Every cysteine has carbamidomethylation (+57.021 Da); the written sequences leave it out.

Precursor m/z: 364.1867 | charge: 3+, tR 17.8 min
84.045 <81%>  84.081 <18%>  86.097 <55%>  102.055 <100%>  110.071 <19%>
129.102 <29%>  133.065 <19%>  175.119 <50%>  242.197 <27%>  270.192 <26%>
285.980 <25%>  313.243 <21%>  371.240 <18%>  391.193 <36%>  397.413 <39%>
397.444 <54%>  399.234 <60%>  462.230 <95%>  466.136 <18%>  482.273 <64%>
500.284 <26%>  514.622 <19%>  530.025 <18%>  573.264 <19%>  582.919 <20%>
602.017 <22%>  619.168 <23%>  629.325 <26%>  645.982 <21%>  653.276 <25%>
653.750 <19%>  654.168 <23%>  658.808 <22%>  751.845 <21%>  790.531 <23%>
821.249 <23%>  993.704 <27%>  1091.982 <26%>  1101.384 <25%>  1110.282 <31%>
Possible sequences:
#1 RLETEASER (confidence 0.99)
Chemical formula: C43H75N15O18 | Calculated mass: 1089.5415 Da | Error: -2.9 ppm | Explained intensity: 52% | Backbone bonds with an ion: 6 of 8 | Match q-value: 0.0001
Assignments:
84.045	imm. E-18
86.097	imm. L/I
102.055	imm. E
175.119	y1
242.197	a2
270.192	b2
371.240	a3
391.193	y3
399.234	b3
462.230	y4
482.273	b4-18
500.284	b4
573.264	y5-18
629.325	b5

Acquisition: The sample comes from Schistosoma mansoni. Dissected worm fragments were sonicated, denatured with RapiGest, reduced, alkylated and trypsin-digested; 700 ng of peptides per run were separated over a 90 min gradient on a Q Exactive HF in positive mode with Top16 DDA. Sample conditions: material: esophageal fragment of adult worm; time: adult, 45 days after mouse infection. Peptides were produced with trypsin as the protease. The data come from Q Exactive HF.